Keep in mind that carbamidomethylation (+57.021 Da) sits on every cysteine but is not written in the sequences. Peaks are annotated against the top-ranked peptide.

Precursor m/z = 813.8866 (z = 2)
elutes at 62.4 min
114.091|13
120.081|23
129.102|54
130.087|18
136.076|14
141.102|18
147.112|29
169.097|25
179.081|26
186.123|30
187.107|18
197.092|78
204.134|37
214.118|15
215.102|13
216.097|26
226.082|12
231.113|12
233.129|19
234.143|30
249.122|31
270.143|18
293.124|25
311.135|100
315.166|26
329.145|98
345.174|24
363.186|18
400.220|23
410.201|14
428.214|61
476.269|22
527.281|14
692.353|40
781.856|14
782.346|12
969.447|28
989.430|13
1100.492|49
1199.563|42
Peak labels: y1 +K = 147.112, y2 +S = 234.143, y3 +E = 363.186, y4 +I = 476.269, y6 +SE = 692.353, y8 +NY = 969.447, y9 +M = 1100.492, y10 +V = 1199.563, b2 +[+42.0106]-AT = 215.102, b3 +N = 329.145, b4 +V = 428.214, b5 +V = 527.281, y1-H2O = 129.102, y1-NH3 = 130.087, y3-H2O = 345.174, b2-H2O = 197.092, b3-H2O = 311.135, b4-H2O = 410.201, a2 = 187.107, a4 = 400.220, int NV-CO = 186.123, int NV = 214.118, int TN = 216.097, int TNV = 315.166, Y immonium = 136.076
Possible sequences:
1) [+42.0106]-ATNVVMNYSEIESK (good, 90%)
Modified residues: acetylation on the N-terminus; Elemental formula: C69H111N17O26S; Precursor mass error: -1.3 ppm; Intensity explained: 75%; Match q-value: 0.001; Source protein: Clathrin interactor 1 (CLINT1, Q14677); Location: 14-27

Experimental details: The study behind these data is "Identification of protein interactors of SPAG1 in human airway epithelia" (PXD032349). The sample comes from Homo sapiens. Protein digestion was performed with trypsin. Instrument = Q Exactive HF; fragmentation = HCD.